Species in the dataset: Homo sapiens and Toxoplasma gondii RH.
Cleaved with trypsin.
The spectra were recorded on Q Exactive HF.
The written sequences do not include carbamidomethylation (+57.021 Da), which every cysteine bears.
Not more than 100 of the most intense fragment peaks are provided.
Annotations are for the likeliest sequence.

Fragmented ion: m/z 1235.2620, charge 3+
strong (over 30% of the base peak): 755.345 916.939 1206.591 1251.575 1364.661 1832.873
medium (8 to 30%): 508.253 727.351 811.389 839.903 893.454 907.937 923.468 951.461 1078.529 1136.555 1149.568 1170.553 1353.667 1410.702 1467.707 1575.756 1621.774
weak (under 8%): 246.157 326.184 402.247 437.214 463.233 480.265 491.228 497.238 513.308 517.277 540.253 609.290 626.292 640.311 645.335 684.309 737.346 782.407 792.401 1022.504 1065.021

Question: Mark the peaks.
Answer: 402.247 [y3], 517.277 [y4], 645.335 [y5], 792.401 [y6], 893.454 [y7], 1078.529 [y9], 1149.568 [y10], 1206.591 [y11], 1353.667 [y12], 1467.707 [y14], 1621.774 [y16], 811.389 [y16^2+], 839.903 [y17^2+], 1832.873 [y19], 916.939 [y19^2+], 1065.021 [y22^2+], 1170.553 [y25^2+], 540.253 [b5], 684.309 [b7], 755.345 [b8], 951.461 [b10], 1136.555 [b12], 1251.575 [b13], 626.292 [b13^2+], 1364.661 [b14], 1575.756 [b17], 907.937 [y19-H2O^2+], 727.351 [a8], 923.468 [a10], 437.214 [int. PGGPQ], 497.238 [int. PVGQD], 508.253 [int. PGGPQA]

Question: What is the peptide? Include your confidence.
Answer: RGPNDSGAPVGQDLPGGPQAPGGPGGGFGAGQTFQDNLR
Probability correct: 99%
Other possibilities: none

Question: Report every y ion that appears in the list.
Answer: y3, y4, y5, y6, y7, y9, y10, y11, y12, y14, y16, y17, y19, y22 and y25.

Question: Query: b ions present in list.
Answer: b5, b7, b8, b10, b12, b13, b14 and b17.

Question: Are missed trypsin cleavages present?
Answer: The missed-cleavage count is 1, with no cut after R1.

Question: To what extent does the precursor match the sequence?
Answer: m/z calculated: 1235.2581. Resulting error: +3.2 ppm.